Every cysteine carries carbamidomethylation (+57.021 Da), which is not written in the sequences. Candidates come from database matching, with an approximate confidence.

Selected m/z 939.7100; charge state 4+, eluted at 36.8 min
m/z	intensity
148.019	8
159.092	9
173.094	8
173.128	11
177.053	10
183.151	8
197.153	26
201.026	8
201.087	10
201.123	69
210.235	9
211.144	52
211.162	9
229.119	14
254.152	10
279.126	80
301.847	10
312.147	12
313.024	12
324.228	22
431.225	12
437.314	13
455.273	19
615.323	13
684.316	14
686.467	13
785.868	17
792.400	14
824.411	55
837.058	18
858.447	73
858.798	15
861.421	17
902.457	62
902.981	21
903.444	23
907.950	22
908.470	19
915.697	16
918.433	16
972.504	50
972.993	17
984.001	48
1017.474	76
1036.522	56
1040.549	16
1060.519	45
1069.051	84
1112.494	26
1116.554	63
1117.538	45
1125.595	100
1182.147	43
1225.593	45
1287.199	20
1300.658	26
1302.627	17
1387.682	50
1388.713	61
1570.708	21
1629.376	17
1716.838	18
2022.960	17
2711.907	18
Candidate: EVAETSMHNLLETDIEQVSQLSALVDAQLDYHR picked at isotope +1
Posterior probability: 0.80
Precursor neutral mass: 3754.811 Da (M+1 peak)
Interpreted peaks: {"201.123": "a2", "229.119": "b2", "615.323": "y10++", "785.868": "b14++", "858.447": "y15++", "902.457": "y7", "1017.474": "y8", "1036.522": "y18++", "1112.494": "b10", "1116.554": "y9", "1225.593": "b11", "1300.658": "y11", "1387.682": "y12", "1570.708": "b14", "2022.960": "b18-NH3"}

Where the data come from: The specimen is from Homo sapiens. Experimental condition: strain: HEK293T; material: virus-like particles; genotype: GAG-unrelated bait (control). The digesting enzyme was trypsin. Peptides were fragmented with HCD.